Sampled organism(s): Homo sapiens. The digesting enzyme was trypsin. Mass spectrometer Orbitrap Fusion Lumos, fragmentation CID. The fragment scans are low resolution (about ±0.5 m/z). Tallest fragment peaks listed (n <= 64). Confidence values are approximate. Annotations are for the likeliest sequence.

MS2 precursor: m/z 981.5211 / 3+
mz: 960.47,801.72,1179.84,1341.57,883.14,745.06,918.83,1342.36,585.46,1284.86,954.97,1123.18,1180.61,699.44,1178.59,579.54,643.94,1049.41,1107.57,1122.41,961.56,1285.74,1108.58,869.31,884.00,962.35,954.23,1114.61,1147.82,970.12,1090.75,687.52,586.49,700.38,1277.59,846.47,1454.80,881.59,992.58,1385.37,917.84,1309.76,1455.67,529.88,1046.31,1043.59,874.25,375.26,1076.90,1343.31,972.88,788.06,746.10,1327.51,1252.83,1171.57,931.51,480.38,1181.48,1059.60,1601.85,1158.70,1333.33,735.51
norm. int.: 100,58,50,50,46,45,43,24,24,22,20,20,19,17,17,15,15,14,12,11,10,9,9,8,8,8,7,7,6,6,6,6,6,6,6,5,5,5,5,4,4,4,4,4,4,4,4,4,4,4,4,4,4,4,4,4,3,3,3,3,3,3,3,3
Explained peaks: 960.47 -> y8, 801.72 -> b10 2+, 1179.84 -> b16 2+, 1341.57 -> y11, 883.14 -> b11 2+, 745.06 -> b9 2+, 918.83 -> b12 2+, 585.46 -> y5, 1284.86 -> b18 2+, 699.44 -> y6, 1178.59 -> y10 or y20 2+, 579.54 -> b6 2+, 643.94 -> b7 2+, 1049.41 -> b14 2+, 1107.57 -> y9, 1122.41 -> b15 2+, 961.56 -> y8 M+1, 1108.58 -> y9 M+1, 687.52 -> b8 2+, 586.49 -> y5 M+1, 700.38 -> y6 M+1, 846.47 -> y7, 1454.80 -> y12, 1455.67 -> y12 M+1, 529.88 -> b5 2+, 375.26 -> y3, 480.38 -> b4 2+, 1601.85 -> b10
Potential peptides:
1. [TMT6plex]-K[TMT6plex]GWEVVESDLYAM[Oxidation]NFNPIISR (99%)
Formula: C128[13C]8H210N30[15N]2O38S | Calculated monoisotopic mass: 2941.5414 Da | Precursor error: +0.0 ppm | Matched intensity: 72% | Protein match: NAD(P)H dehydrogenase [quinone] 1 (NQO1, P15559) | Location: 33-53 | Species: Homo sapiens | Residues the ladder does not order: K1-E4, P17-I18, I19-R21